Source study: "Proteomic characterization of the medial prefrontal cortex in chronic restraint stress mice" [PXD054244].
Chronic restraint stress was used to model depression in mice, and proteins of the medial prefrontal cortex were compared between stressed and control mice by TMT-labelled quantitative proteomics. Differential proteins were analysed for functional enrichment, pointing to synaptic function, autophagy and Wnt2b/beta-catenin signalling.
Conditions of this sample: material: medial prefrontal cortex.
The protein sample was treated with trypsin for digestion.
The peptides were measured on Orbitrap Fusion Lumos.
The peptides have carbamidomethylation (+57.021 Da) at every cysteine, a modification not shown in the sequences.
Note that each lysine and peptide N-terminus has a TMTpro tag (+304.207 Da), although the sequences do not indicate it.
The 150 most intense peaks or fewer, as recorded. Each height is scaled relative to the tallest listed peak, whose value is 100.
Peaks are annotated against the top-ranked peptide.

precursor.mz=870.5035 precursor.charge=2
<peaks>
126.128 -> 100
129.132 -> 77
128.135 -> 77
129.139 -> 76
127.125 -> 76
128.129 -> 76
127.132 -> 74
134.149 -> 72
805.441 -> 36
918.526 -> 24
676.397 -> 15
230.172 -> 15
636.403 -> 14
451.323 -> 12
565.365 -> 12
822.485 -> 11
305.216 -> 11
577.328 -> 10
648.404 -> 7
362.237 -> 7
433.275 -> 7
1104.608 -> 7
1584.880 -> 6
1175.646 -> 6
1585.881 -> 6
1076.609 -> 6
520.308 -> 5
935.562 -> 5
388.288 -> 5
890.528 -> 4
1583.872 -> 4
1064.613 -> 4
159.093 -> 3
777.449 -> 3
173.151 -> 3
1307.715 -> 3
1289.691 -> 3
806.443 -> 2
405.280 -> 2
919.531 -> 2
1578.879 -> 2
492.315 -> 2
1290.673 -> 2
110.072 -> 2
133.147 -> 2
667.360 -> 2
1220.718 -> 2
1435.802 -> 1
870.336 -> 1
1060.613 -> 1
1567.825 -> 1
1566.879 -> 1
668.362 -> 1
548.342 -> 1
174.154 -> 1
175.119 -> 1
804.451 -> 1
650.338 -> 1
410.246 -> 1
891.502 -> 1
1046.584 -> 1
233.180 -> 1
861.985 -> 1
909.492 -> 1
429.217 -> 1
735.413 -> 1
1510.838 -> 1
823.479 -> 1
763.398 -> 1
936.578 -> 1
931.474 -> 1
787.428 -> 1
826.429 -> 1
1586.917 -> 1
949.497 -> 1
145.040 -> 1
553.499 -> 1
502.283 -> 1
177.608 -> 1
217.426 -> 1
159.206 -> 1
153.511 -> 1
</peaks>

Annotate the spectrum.
451.323 is y1 +K | 565.365 is y2 +N | 636.403 is y3 +A | 822.485 is y4 +W | 935.562 is y5 +L | 1064.613 is y6 +E | 362.237 is b1 +G | 433.275 is b2 +A | 520.308 is b3 +S | 577.328 is b4 +G | 676.397 is b5 +V | 805.441 is b6 +E | 918.526 is b7 +L | 1104.608 is b8 +W | 1175.646 is b9 +A | 1289.691 is b10 +N | 548.342 is y2-NH3 | 787.428 is b6-H2O | 405.280 is a2 | 492.315 is a3 | 648.404 is a5 | 777.449 is a6 | 890.528 is a7 | 1076.609 is a8 | 861.985 is p-NH3++ | 429.217 is internal ELW | 159.093 is imm. W | 305.216 is cleaved tag | 126.128 is tag reporter | 127.125 is tag reporter | 127.132 is tag reporter | 128.129 is tag reporter | 128.135 is tag reporter | 129.132 is tag reporter | 129.139 is tag reporter | 133.147 is tag reporter | 134.149 is tag reporter | 806.443 is b6 13C | 919.531 is b7 13C

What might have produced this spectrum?
  GASGVELWANK [high, 99%]

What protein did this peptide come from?
Inositol polyphosphate 1-phosphatase (Inpp1, P49442), residues 356 to 366.